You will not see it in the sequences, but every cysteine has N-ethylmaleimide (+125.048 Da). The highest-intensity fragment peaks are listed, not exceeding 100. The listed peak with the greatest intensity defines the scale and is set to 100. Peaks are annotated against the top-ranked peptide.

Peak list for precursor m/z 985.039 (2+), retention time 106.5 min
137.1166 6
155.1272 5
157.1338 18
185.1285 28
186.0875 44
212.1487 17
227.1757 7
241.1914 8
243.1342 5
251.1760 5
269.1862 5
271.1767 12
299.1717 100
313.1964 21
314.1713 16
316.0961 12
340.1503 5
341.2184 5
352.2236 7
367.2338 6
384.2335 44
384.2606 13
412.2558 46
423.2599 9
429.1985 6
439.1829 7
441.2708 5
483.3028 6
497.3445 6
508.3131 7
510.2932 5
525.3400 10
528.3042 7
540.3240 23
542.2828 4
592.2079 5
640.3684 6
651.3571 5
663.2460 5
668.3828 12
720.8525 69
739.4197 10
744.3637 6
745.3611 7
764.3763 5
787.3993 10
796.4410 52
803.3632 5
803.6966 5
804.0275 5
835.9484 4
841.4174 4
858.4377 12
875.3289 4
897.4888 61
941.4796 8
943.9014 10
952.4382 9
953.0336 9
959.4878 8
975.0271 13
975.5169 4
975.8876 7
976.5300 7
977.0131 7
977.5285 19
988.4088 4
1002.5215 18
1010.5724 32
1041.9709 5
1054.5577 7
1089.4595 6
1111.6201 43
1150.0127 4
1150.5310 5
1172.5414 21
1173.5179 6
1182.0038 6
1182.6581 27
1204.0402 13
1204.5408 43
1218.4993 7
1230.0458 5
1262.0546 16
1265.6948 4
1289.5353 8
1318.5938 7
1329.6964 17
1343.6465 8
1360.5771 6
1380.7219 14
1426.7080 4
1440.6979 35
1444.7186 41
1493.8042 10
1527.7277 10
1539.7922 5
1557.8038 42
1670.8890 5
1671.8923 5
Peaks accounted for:
y1 155.1272
y2 212.1487
y3 313.1964
y4 384.2335
y5 483.3028
y6 540.3240
y7 668.3828
y8 739.4197
y9 796.4410
y10 897.4888
y11 1010.5724
y12 1111.6201
y13 1182.6581
y14 1329.6964
y15 1444.7186
y16 1557.8038
y17 1670.8890
y17^2 835.9484
b2 186.0875
b3 299.1717
b4 412.2558
b5 525.3400
b6 640.3684
b7 787.3993
b8 858.4377
b9 959.4878
y1-H2O 137.1166
y7-NH3 651.3571
y14-CH4SO 1265.6948
y15-CH4SO 1380.7219
y15-H2O 1426.7080
y16-CH4SO 1493.8042
y16-H2O 1539.7922
b5-NH3 508.3131
b8-NH3 841.4174
b9-H2O 941.4796
b10-H2O 1054.5577
a3 271.1767
a4 384.2606
a5 497.3445
precursor-CH4SO^2 953.0336
int(II) 227.1757
int(NII) 341.2184
y17 iso1 1671.8923
Interpretation: ANIILDM[Oxidation]ATLTGAQGVATGK[Label:13C(6)15N(2)]
P(correct): 0.90
Elemental formula: C77[13C]6H145N21[15N]2O29S
Calculated monoisotopic mass: 1968.0441 Da
Measured neutral mass: 1968.063 Da
Order not fixed by the main ion series: A1-N2

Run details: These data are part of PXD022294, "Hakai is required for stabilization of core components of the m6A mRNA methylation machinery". Taxonomy: Drosophila melanogaster. Sample details: strain: S2R+; material: cells; silac mix: Hakai knockdown (heavy) vs lacZ control knockdown (light), forward. The sample was digested using trypsin. Fragmentation by HCD; spectra measured on Q Exactive Plus.